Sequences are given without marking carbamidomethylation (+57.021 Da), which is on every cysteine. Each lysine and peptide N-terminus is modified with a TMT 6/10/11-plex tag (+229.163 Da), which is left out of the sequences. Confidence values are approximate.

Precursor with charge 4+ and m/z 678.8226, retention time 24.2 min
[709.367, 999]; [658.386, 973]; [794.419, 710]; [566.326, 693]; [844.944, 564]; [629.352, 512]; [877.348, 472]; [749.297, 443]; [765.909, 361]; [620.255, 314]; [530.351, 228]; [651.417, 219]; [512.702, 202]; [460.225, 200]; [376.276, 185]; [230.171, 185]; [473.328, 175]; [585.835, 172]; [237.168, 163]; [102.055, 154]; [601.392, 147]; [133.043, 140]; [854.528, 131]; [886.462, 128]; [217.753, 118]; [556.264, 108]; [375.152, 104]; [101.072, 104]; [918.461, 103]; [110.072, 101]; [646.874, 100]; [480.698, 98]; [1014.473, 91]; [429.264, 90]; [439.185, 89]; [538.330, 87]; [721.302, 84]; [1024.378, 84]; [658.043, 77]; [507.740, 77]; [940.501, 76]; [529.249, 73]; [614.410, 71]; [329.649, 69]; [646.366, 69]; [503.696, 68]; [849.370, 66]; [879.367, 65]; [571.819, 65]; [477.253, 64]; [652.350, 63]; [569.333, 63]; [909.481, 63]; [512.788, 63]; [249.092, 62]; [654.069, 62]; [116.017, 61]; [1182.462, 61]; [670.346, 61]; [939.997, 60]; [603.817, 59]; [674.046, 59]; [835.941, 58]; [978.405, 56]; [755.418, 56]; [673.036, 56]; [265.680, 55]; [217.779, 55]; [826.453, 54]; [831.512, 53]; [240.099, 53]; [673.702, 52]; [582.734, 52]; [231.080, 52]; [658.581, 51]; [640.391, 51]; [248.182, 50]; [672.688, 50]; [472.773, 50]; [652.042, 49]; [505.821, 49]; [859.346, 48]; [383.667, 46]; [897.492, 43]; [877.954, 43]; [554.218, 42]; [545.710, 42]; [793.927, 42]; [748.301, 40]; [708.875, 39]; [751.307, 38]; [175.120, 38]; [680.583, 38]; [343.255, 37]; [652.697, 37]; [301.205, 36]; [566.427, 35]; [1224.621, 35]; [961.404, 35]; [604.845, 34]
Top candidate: DDCEQM[Oxidation]TGLCSCRPGVAGPK, confident, 99%
PTMs: oxidation on M6 | Elemental formula: C103[13C]8H184N30[15N]2O38S4 | Calculated monoisotopic mass: 2711.2541 Da | Precursor mass error: +2.6 ppm | Matched intensity: 50% | Organism: Rattus norvegicus | Neutral mass: 2711.261 Da | Order not fixed by the main ion series: D1-D2, G15-V16
Interpreted peaks: 101.07 -> imm. Q, 102.06 -> imm. E, 133.04 -> imm. C(cam), 230.17 -> tag ion, 231.08 -> internal M[Oxidation]T-H2O, 237.17 -> y2++, 249.09 -> internal M[Oxidation]T, 265.68 -> y3++, 376.28 -> y1+, 460.23 -> b2+, 473.33 -> y2+, 505.82 -> y8++, 530.35 -> y3+, 585.84 -> y9++, 601.39 -> y4+, 620.26 -> b3+, 629.35 -> y10++, 709.37 -> y11++, 721.30 -> a4+, 749.30 -> b4+, 765.91 -> y12++, 794.42 -> y13++, 835.94 -> y14-H2O++, 844.94 -> y14++, 854.53 -> y7+, 859.35 -> b5-H2O+, 886.46 -> y15-CH4SO++, 918.46 -> y15++, 978.41 -> b14++, 1182.46 -> b8+

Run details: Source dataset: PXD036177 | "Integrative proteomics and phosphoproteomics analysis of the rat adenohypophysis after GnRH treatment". Species sampled: Rattus norvegicus. Recorded for this sample: material: adenohypophysis; multiplexed conditions: negative control and GnRH (gonadorelin) treated. Proteins were proteolysed with trypsin. These are HCD spectra acquired on Q Exactive HF.